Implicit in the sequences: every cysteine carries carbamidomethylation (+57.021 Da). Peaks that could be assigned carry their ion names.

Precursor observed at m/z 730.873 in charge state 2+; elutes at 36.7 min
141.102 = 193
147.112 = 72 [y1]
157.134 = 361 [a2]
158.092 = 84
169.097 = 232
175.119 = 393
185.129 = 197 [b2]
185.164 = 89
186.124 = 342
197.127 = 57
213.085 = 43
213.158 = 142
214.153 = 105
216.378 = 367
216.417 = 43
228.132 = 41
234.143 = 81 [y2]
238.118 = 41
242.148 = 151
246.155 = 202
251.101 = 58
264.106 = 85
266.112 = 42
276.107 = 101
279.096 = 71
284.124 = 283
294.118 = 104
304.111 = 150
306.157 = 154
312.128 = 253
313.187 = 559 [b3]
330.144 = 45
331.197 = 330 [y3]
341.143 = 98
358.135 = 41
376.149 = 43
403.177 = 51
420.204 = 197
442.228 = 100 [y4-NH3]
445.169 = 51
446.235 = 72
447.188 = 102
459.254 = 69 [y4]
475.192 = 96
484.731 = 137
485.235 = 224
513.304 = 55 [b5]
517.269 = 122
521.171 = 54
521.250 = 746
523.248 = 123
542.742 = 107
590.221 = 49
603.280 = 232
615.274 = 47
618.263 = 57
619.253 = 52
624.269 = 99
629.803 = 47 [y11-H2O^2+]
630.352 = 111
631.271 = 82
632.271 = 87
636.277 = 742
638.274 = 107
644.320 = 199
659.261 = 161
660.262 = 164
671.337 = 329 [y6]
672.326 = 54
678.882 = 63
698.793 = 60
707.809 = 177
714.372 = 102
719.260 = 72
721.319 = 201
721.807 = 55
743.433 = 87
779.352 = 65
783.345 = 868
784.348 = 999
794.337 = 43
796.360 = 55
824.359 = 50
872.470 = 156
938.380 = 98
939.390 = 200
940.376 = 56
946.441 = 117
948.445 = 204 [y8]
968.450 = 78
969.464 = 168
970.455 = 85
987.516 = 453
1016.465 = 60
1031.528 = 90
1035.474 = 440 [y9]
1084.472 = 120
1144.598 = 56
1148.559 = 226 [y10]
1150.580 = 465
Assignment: AIQISYNPDQPSK [99%]
Calculated monoisotopic mass: 1459.7307 Da
Explained intensity: 19%
Bond coverage: 9 of 12
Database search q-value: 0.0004
From protein: Fibrinogen gamma-B chain (FGG, P12799)
Measured neutral mass: 1459.731 Da
Order not fixed by the main ion series: A1-I2, Y6-N7, P8-D9

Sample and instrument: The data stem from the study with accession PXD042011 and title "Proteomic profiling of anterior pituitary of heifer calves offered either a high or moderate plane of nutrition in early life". Taxon: Bos taurus. The sample: material: anterior pituitary; treatment: high plane of nutrition; time: 21 weeks of age. Digestion enzyme: trypsin. Recorded with HCD fragmentation (instrument: Q Exactive HF).